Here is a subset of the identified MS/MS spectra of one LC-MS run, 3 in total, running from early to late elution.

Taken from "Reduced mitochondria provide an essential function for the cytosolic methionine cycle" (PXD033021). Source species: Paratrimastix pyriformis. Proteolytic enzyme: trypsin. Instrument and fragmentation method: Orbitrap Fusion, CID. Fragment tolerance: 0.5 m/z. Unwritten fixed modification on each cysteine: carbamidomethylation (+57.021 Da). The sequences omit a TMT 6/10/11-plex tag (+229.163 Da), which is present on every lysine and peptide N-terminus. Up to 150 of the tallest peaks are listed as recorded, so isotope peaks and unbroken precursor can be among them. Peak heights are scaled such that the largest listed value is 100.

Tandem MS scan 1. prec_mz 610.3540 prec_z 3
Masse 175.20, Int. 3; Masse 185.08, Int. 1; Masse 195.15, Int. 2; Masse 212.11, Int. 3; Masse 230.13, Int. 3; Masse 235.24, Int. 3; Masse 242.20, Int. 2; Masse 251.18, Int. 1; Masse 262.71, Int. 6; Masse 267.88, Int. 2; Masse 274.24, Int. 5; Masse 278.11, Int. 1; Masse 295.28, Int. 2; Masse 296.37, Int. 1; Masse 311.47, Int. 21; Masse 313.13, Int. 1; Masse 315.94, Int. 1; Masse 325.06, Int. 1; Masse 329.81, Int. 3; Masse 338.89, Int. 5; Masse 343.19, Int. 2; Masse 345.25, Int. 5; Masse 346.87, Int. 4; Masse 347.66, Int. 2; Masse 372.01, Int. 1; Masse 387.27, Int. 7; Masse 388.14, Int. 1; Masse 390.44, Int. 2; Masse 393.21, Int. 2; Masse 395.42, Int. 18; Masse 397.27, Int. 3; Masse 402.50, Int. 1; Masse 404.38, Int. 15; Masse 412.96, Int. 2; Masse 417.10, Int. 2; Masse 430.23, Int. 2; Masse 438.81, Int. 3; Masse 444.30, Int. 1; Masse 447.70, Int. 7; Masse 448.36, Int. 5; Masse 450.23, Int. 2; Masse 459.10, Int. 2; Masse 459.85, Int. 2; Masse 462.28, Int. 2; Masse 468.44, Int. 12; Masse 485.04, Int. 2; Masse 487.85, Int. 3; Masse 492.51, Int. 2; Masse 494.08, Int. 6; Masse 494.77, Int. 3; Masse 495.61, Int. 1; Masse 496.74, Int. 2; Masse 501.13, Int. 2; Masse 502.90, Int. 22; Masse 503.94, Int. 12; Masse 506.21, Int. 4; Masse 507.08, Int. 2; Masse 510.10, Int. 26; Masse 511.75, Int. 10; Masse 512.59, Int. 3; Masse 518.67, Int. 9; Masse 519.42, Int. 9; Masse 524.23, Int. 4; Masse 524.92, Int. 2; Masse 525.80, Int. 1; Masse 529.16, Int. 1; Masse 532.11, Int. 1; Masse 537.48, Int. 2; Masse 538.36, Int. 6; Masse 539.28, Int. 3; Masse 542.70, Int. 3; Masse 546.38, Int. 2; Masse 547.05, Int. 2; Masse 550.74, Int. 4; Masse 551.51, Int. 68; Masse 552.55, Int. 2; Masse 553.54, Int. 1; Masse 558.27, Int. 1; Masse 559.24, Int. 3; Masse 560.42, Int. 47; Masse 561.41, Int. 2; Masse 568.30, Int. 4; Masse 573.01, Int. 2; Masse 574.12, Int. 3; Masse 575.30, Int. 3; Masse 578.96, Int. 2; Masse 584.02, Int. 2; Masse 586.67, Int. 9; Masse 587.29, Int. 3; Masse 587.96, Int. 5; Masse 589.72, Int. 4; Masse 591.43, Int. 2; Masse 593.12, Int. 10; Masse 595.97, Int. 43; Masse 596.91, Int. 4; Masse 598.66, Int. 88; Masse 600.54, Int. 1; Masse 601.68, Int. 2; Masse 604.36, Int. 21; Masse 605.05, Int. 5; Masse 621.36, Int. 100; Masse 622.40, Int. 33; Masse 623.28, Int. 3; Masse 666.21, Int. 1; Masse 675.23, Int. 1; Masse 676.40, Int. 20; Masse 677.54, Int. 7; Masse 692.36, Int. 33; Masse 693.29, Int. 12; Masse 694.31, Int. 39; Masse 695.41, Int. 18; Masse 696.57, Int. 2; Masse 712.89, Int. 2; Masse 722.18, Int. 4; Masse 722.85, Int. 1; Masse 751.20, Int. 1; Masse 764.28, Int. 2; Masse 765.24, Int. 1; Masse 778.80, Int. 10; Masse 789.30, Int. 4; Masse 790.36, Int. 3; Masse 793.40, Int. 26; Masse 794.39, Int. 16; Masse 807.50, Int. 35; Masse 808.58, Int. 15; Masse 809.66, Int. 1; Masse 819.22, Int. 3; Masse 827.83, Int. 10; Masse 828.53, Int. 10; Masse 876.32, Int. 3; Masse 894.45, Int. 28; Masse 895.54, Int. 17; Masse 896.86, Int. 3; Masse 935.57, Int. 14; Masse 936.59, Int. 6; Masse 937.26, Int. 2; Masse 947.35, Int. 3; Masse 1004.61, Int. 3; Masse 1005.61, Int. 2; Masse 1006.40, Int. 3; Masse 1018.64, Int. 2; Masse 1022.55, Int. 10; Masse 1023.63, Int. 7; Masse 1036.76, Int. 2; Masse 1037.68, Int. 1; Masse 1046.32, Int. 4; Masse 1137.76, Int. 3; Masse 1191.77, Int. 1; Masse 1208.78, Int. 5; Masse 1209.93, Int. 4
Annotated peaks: y1 175.20; y2 274.24; y3 387.27; y4 524.23; y5 621.36; y5^2 311.47; y6 692.36; y7 793.40; y7^2 397.27; y8 894.45; y8^2 447.70; y9 1022.55; y9^2 511.75; y10^2 568.30; b4 694.31; b5 807.50; b5^2 404.38; b6 935.57; b6^2 468.44; b7^2 518.67; b12^2 778.80; b13^2 827.83; y9-H2O^2 502.90; b4-H2O 676.40; b8-H2O^2 560.42; b9-H2O^2 595.97; y3+i 388.14; y5+i 622.40; b4-H2O+i 677.54; y6+i 693.29; b4+i 695.41; y7+i 794.39; b5+i 808.58; y8+i 895.54; b6+i 936.59; y9+i 1023.63
Candidate: YLSTIQTTAPHLVR - firm
PTMs: only the fixed ones
Calculated mass: 1828.0410 Da
Backbone bonds with an ion: 10 of 13
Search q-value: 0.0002
Protein: Eukaryotic translation initiation factor 3 subunit E (PAPYR_4895, A0ABQ8UM88)
Precursor neutral mass: 1828.040 Da

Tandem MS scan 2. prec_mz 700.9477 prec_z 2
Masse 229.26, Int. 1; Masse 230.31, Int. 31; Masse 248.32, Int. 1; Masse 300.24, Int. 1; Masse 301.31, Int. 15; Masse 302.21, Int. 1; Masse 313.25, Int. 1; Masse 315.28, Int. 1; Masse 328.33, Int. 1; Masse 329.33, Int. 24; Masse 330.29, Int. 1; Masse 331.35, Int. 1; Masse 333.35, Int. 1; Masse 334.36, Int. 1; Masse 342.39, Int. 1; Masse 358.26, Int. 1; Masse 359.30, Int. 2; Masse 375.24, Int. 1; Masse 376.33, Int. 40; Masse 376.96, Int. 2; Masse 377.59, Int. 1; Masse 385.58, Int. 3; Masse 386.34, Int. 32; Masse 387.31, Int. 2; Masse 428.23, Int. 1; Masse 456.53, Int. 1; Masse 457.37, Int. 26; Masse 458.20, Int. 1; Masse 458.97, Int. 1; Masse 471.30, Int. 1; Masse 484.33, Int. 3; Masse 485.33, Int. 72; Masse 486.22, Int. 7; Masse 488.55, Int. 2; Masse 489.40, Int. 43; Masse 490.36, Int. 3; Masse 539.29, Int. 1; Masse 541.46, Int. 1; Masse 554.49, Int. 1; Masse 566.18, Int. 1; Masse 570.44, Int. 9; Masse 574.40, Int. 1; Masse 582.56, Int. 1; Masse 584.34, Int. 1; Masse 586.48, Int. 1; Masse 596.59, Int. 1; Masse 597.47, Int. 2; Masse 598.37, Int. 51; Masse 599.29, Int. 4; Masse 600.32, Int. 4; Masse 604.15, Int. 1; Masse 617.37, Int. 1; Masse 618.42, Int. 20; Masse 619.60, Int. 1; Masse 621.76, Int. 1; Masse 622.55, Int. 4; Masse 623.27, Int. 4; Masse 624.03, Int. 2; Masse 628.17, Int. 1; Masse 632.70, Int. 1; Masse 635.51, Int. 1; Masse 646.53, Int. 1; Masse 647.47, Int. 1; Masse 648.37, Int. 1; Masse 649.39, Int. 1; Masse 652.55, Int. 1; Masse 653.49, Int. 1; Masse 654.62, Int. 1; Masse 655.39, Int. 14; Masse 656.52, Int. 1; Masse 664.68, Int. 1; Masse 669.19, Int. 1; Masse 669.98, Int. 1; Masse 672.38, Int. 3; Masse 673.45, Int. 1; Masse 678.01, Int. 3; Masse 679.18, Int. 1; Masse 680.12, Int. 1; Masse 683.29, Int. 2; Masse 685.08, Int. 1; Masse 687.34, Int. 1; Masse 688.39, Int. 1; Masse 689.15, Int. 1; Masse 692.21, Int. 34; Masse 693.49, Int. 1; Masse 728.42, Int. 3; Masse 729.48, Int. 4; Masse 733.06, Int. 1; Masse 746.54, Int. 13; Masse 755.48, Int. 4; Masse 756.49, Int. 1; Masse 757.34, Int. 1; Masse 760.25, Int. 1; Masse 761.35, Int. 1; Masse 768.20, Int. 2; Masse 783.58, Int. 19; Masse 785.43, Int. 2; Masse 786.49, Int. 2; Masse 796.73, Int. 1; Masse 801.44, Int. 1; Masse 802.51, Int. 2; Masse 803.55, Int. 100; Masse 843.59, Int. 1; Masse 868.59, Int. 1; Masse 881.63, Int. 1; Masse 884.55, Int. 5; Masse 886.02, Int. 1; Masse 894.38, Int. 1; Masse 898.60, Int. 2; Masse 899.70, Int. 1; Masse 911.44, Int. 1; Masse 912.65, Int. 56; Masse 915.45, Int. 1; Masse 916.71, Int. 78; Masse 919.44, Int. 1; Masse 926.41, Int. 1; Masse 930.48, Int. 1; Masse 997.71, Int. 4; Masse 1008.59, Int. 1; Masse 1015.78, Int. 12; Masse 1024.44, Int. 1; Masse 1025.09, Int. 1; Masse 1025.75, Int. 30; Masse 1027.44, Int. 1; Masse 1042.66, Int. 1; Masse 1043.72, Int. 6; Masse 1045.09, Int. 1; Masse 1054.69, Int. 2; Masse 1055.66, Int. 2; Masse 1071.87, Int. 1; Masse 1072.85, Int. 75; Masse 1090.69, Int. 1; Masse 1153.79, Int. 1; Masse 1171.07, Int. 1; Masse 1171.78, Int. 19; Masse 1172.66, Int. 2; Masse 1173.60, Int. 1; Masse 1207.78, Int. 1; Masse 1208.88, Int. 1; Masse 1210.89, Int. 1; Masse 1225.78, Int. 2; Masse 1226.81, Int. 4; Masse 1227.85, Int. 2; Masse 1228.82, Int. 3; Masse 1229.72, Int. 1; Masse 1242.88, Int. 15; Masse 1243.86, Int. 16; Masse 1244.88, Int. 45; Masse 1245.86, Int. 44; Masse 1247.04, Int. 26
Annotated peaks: y1 376.33; y2 489.40; y3 618.42; y4 746.54; y5 803.55; y6 916.71; y7 1015.78; y8 1072.85; b1 329.33; b2 386.34; b3 485.33; b4 598.37; b5 655.39; b6 783.58; b7 912.65; b8 1025.75; y4-NH3 729.48; y5-NH3 786.49; a1 301.31; a3 457.37; a4 570.44; a6 755.48; a7 884.55; prec-H2O^2 692.21; b2+i 387.31; b3+i 486.22; y2+i 490.36; b4+i 599.29; y3+i 619.60; b5+i 656.52
Candidate: VGVIGQEIK - firm
PTMs: only the fixed ones
Calculated mass: 1399.8804 Da
Backbone bonds with an ion: 8 of 8
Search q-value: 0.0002
Protein: NADH-dependent butanol dehydrogenase A (PAPYR_276, A0ABQ8UVA6)
Precursor neutral mass: 1399.881 Da

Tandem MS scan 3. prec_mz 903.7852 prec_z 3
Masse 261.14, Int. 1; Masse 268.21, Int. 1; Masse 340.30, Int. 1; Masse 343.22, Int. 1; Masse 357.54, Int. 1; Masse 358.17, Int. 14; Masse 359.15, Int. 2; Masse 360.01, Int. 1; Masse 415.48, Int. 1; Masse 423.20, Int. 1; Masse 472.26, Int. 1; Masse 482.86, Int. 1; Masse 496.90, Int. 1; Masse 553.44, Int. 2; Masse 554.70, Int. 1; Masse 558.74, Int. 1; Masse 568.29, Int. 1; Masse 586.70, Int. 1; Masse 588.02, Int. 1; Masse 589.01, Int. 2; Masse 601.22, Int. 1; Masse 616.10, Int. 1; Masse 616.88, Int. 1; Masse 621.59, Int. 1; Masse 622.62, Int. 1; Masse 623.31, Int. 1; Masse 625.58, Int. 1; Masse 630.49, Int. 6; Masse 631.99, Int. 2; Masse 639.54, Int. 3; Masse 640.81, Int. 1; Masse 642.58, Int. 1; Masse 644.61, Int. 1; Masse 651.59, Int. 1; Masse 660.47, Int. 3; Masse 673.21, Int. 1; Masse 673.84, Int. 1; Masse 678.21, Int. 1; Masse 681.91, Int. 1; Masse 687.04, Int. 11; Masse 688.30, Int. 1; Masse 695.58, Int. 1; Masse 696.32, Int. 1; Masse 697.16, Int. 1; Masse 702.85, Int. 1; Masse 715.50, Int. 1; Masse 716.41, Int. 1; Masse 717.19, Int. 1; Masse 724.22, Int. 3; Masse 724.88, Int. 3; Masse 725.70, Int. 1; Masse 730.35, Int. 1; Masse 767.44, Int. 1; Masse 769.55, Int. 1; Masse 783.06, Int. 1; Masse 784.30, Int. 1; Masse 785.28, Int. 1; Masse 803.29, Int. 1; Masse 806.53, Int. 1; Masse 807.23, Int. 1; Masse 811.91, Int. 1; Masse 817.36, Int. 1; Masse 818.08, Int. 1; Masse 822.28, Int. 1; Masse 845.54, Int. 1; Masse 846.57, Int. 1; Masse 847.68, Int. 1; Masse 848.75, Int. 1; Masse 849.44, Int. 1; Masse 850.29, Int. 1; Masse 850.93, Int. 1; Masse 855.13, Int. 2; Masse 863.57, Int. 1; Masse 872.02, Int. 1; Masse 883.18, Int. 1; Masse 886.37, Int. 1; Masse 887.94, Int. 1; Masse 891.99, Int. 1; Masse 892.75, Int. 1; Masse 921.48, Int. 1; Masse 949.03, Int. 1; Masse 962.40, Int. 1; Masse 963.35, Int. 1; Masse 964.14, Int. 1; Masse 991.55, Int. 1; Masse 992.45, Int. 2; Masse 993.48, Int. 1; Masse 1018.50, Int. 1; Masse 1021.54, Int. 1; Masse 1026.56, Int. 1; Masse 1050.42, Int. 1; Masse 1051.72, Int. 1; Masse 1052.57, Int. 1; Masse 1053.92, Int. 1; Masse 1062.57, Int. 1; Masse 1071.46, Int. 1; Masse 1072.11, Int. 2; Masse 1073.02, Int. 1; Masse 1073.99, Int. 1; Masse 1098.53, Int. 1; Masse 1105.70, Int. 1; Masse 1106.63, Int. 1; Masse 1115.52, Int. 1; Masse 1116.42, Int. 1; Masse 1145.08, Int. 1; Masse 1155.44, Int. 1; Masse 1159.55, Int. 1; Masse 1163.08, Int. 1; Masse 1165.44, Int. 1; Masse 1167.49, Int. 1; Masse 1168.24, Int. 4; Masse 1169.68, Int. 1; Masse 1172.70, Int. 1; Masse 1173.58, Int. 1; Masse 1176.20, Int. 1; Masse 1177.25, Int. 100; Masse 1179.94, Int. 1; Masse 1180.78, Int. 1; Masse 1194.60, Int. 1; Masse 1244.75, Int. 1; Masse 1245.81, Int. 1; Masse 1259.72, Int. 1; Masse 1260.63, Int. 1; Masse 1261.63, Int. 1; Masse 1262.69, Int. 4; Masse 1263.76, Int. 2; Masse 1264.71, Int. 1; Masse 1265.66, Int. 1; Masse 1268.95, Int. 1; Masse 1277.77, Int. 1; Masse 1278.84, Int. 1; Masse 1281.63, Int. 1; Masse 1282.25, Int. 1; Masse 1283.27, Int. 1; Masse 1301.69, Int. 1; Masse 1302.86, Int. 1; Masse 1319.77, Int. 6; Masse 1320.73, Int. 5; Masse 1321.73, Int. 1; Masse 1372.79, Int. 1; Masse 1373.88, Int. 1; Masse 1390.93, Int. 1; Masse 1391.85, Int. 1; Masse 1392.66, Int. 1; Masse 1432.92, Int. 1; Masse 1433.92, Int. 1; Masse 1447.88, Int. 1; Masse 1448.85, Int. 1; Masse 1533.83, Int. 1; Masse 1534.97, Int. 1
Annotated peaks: y3 358.17; y11 1262.69; y12 1319.77; y12^2 660.47; b7^2 553.44; b8^2 589.01; b9^2 639.54; b11^2 724.22; b10-H2O^2 687.04; y11+i 1263.76; y12+i 1320.73
Candidate: EIEEDFLATIGPDEDHTPIPLE - good
PTMs: only the fixed ones
Calculated mass: 2708.3272 Da
Backbone bonds with an ion: 6 of 21
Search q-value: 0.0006
Protein: Dynein intermediate chain 2 (PAPYR_5578, A0ABQ8UHD0)
Precursor neutral mass: 2708.334 Da